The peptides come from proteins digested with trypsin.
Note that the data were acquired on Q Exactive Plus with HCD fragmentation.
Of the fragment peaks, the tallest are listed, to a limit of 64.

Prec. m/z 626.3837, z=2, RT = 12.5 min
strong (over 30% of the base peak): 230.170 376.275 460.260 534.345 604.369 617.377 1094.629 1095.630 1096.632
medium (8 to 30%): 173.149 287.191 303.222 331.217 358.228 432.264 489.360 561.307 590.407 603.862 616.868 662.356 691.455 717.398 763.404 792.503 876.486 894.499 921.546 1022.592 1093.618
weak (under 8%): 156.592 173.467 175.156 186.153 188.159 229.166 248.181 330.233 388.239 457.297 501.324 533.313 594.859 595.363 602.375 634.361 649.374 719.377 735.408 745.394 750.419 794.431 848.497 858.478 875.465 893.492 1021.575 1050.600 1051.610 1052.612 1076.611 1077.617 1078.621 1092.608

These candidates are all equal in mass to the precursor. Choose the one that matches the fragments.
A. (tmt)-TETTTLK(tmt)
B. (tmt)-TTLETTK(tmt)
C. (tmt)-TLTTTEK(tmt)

(tmt)-TETTTLK(tmt), choice A. Matching b and y ions: 12 for A, 5 for B and 4 for C.

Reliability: fairly high, 90%
Interpreted peaks: 230.170: tag ion | 303.222: a1 | 331.217: b1 | 376.275: y1 | 388.239: y5-NH3++ | 432.264: a2 | 460.260: b2 | 489.360: y2 | 533.313: a3 | 561.307: b3 | 590.407: y3 | 617.377: precursor-H2O++ | 634.361: a4 | 662.356: b4 | 691.455: y4 | 735.408: a5 | 745.394: b5-H2O | 763.404: b5 | 792.503: y5 | 848.497: a6 | 858.478: b6-H2O | 876.486: b6 | 921.546: y6
Probable co-eluting peptide: (tmt)-GTLTDGTK(tmt), charge 2, m/z 625.87; its peaks: 501.324: b3 | 534.345: y3 | 602.375: b4 | 649.374: y4 | 717.398: b5 | 750.419: y5 | 875.465: b7